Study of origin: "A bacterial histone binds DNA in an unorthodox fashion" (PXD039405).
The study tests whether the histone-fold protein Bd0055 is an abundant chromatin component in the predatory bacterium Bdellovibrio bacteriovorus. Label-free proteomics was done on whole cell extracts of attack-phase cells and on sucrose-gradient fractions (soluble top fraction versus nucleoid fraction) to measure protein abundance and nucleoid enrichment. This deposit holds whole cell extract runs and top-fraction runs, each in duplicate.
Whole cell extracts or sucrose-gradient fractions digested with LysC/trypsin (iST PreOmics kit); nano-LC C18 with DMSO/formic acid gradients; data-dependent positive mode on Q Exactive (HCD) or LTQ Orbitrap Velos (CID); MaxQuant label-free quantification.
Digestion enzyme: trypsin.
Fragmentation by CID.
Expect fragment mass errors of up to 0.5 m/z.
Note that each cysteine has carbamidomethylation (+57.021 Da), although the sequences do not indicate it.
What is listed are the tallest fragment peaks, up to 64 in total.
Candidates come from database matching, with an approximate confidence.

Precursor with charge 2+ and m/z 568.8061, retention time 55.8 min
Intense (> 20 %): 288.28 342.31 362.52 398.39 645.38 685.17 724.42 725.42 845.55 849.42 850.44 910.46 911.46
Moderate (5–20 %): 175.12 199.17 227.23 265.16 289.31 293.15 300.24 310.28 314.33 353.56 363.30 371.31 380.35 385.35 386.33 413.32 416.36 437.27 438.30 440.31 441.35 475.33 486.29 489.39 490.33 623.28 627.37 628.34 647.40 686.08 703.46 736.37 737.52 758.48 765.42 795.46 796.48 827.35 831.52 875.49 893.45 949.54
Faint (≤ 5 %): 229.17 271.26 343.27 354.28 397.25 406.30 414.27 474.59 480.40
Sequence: ILDAPHSDLR (99%)
Modified residues: none
Theoretical neutral mass: 1135.5986 Da
Mass error: -0.8 ppm
Species: Bdellovibrio bacteriovorus
Observed mass: 1135.598 Da
Ion assignments: [(175.12, "y1"), (199.17, "a2"), (227.23, "b2"), (271.26, "y2-NH3"), (288.28, "y2"), (314.33, "a3 or y5^2+"), (342.31, "b3"), (385.35, "a4 or y3-H2O"), (398.39, "y7^2+"), (413.32, "b4"), (490.33, "y4"), (627.37, "y5"), (628.34, "y5 iso1"), (647.40, "b6"), (724.42, "y6"), (725.42, "y6 iso1"), (795.46, "y7"), (796.48, "y7 iso1"), (831.52, "b8-H2O"), (849.42, "b8"), (850.44, "b8 iso1"), (893.45, "y8-NH3"), (910.46, "y8"), (911.46, "y8 iso1")]